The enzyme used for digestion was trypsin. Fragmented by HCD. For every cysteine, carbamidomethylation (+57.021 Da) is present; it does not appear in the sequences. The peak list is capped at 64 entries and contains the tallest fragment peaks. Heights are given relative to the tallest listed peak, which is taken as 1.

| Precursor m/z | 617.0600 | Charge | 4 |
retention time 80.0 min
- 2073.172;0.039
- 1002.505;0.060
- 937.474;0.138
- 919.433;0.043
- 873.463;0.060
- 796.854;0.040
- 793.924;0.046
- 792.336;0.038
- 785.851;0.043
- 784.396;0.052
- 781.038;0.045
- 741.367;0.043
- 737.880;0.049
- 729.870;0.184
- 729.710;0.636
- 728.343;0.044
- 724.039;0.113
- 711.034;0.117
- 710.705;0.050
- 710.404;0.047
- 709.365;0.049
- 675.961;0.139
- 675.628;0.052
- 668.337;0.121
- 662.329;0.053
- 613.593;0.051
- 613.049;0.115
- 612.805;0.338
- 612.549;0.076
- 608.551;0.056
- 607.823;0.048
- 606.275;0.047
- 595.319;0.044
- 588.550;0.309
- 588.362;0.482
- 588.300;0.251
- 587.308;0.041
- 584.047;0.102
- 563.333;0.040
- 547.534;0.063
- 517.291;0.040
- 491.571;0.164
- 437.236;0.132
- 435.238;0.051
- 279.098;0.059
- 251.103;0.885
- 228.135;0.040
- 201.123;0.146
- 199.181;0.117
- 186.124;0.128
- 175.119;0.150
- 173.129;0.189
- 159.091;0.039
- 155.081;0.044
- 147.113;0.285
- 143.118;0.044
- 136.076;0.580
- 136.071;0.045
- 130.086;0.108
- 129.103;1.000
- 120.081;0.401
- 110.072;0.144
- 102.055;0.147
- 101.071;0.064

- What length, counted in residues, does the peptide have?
  Number of residues: 20.

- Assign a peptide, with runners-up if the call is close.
  1. DYGKESQAKDVIEEYFKCKK (0.90)

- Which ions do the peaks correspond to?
  101.071 is imm(Q); 102.055 is imm(E); 120.081 is imm(F); 129.103 is y1-H2O; 130.086 is y1-NH3; 136.076 is imm(Y); 147.113 is y1; 186.124 is GK internal; 251.103 is a2; 279.098 is b2; 435.238 is y3; 437.236 is y6²⁺; 547.534 is y18⁴⁺; 563.333 is y4; 588.300 is y19⁴⁺; 588.550 is y19⁴⁺ iso1; 612.549 is prec-H2O⁴⁺; 612.805 is prec-NH3⁴⁺; 710.404 is y5; 710.705 is y17³⁺; 711.034 is y17³⁺ iso1; 729.710 is y18³⁺; 729.870 is y11²⁺; 793.924 is y12²⁺; 873.463 is y6; 1002.505 is y7